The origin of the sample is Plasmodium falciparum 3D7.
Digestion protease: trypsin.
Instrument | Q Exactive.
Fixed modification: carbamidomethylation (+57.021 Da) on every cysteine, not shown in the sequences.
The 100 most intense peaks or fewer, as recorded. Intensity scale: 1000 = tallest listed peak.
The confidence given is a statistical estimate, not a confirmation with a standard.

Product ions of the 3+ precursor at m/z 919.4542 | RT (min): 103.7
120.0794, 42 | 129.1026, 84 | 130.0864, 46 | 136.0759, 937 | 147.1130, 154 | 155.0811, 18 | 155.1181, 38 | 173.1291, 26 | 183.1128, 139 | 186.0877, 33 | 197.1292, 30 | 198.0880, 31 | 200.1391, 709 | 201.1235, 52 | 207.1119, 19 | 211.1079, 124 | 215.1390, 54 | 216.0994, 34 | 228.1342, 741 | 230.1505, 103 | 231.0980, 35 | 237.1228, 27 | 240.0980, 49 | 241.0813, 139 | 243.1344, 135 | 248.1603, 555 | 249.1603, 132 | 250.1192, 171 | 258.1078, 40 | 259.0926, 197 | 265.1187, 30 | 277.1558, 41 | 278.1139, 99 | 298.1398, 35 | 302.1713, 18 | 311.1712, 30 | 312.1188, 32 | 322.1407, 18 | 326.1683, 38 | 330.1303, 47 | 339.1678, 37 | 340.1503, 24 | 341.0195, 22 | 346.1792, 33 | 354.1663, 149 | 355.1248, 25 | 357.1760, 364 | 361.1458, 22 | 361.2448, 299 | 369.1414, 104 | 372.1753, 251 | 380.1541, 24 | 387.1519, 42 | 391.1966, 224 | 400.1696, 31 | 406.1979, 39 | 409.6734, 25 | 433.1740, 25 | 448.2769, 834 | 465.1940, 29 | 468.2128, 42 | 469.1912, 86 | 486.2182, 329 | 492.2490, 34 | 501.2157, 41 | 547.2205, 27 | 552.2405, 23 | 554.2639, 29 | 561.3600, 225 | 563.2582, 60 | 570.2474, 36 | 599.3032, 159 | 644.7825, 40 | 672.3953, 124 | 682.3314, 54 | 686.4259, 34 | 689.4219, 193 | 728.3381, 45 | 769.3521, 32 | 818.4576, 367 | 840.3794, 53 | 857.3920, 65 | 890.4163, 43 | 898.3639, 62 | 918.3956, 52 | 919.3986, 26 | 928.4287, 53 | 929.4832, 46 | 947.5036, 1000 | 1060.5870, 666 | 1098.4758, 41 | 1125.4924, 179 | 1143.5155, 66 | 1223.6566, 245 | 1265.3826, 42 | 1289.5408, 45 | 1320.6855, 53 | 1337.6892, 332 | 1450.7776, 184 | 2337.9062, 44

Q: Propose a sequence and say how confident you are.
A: NLEEIEEANTYINYLEEQLSITK
Confidence in the match: confident, 99%

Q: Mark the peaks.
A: 129.1026 y1-H2O, 130.0864 y1-NH3, 136.0759 imm(Y), 147.1130 y1, 173.1291 int(LS-CO), 183.1128 int(LS-H2O), 186.0877 int(AN), 197.1292 int(IT-H2O), 198.0880 int(NT-H2O), 200.1391 a2, 201.1235 int(LS), 211.1079 b2-NH3, 215.1390 int(IT), 216.0994 int(NT), 228.1342 b2, 230.1505 y2-H2O, 231.0980 int(EE-CO), 237.1228 int(TY-CO), 240.0980 int(EQ-H2O), 241.0813 int(EE-H2O), 243.1344 int(LE), 248.1603 y2, 249.1603 int(YI-CO), 250.1192 int(NY-CO), 258.1078 int(EQ), 259.0926 int(EE), 265.1187 int(TY), 277.1558 int(YI), 278.1139 int(NY), 302.1713 int(SIT), 312.1188 int(EEA-H2O), 330.1303 int(EEA), 339.1678 b3-H2O, 340.1503 b3-NH3, 354.1663 int(LEE-H2O), 357.1760 b3, 361.2448 y3, 369.1414 int(EEQ-H2O), 372.1753 int(LEE), 387.1519 int(EEQ), 391.1966 int(YIN), 406.1979 int(YLE), 448.2769 y4, 468.2128 b4-H2O, 469.1912 b4-NH3, 486.2182 b4, 501.2157 int(EEIE), 554.2639 int(YINY), 561.3600 y5, 599.3032 b5, 672.3953 y6-NH3, 689.4219 y6, 728.3381 b6, 818.4576 y7, 857.3920 b7, 928.4287 b8, 929.4832 y8-H2O, 947.5036 y8, 1060.5870 y9, 1143.5155 b10, 1223.6566 y10, 1289.5408 b11-NH3, 1337.6892 y11, 1450.7776 y12

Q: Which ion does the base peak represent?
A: m/z 947.5036 corresponds to y8, i.e. the last 8 residues (EEQLSITK), charge 1+.